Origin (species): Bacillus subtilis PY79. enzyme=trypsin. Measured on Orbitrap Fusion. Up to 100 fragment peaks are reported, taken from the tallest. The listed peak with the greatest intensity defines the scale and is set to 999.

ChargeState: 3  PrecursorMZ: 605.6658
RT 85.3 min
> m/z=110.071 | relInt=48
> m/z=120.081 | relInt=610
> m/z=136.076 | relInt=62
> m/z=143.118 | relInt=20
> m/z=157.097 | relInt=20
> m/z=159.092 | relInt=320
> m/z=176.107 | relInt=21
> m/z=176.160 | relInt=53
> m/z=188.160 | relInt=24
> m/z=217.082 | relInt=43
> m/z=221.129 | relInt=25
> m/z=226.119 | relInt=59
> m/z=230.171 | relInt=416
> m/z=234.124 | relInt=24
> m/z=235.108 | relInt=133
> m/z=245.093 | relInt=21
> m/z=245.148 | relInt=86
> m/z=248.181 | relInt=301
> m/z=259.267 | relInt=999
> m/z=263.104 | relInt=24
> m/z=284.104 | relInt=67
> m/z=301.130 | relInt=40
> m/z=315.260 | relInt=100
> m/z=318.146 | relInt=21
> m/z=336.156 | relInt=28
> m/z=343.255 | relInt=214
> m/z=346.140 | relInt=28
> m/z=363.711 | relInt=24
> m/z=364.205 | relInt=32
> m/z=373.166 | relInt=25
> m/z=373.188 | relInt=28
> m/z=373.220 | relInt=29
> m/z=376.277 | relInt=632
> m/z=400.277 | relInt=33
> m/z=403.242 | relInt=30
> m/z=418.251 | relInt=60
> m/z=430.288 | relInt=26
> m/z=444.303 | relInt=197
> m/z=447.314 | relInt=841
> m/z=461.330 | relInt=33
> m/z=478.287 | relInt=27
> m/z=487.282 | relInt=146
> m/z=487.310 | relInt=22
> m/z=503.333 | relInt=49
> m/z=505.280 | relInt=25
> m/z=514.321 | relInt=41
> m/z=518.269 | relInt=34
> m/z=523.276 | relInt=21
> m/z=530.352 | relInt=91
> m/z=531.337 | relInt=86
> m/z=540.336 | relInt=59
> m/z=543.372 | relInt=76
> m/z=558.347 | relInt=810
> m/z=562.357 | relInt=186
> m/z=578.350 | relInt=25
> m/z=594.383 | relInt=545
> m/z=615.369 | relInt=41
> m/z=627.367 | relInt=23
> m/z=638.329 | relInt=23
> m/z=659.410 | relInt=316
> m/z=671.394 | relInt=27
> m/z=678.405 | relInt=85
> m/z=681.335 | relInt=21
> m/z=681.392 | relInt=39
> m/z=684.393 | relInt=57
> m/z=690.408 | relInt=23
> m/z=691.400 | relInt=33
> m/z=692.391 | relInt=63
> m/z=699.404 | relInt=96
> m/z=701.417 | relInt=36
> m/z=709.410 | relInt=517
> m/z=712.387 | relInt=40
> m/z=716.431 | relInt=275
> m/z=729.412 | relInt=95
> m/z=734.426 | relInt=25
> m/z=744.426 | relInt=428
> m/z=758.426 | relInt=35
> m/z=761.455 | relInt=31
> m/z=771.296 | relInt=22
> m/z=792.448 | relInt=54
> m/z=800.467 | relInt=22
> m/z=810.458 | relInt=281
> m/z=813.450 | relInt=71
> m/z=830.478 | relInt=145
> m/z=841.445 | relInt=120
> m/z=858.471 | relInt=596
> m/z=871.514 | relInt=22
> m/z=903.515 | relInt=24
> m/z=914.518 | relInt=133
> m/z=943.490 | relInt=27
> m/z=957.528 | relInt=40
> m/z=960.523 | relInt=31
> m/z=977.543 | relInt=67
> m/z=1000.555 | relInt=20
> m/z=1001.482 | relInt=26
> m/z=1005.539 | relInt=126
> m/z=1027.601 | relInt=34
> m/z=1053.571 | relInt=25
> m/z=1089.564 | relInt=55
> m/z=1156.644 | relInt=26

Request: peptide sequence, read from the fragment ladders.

In neutral form, the 3+ precursor at m/z 605.6658 has a mass of 1813.976 Da.

The y series goes from the C-terminus, and its starting value is water plus a proton (19.018):
y1 376.277: +357.259 = K(+229.16)
y2 447.314: +71.037 = A
y3 594.383: +147.069 = F
y4 709.410: +115.027 = a mass that would fit D
y5 810.458: +101.048 = T
y6 957.528: +147.070 = F
Whole peptide (MH+) minus the last y ion: 857.45 = a gap that this step does not resolve

The b-ion series, read from the N-terminus, with a start of 1.007 (one proton):
b1 343.255: +342.248 = L/I with the terminal +229.16
b2 444.303: +101.048 = T
b3 558.347: +114.044 = N
b4 744.426: +186.079 = W
b5 858.471: +114.045 = N
b6 1005.539: +147.068 = F

Reading, N- to C-terminus: [TMT6plex]-LTNWNFT[115.027]FAK[TMT6plex] (unresolved stretches are given as masses). L is written for L/I.

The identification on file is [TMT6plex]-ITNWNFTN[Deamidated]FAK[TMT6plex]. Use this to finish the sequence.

115.027: N[Deamidated], 115.027 by calculation
Whole peptide: calculated 1813.977 Da, measured 1813.976.

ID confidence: 99%
Interpreted peaks: 120.081 -> imm F | 159.092 -> imm W | 217.082 -> internal TN[Deamidated] | 230.171 -> cleaved tag | 235.108 -> internal N[Deamidated]F-CO | 263.104 -> internal N[Deamidated]F | 301.130 -> internal NW | 315.260 -> a_1 | 343.255 -> b_1 | 376.277 -> y_1 | 430.288 -> y_2-NH3 | 444.303 -> b_2 | 447.314 -> y_2 | 530.352 -> a_3 | 540.336 -> b_3-H2O | 558.347 -> b_3 | 594.383 -> y_3 | 691.400 -> y_4-H2O | 692.391 -> y_4-NH3 | 709.410 -> y_4 | 716.431 -> a_4 | 744.426 -> b_4 | 792.448 -> y_5-H2O | 810.458 -> y_5 | 830.478 -> a_5 | 841.445 -> b_5-NH3 | 858.471 -> b_5 | 957.528 -> y_6 | 977.543 -> a_6 | 1005.539 -> b_6 | 1089.564 -> b_7-NH3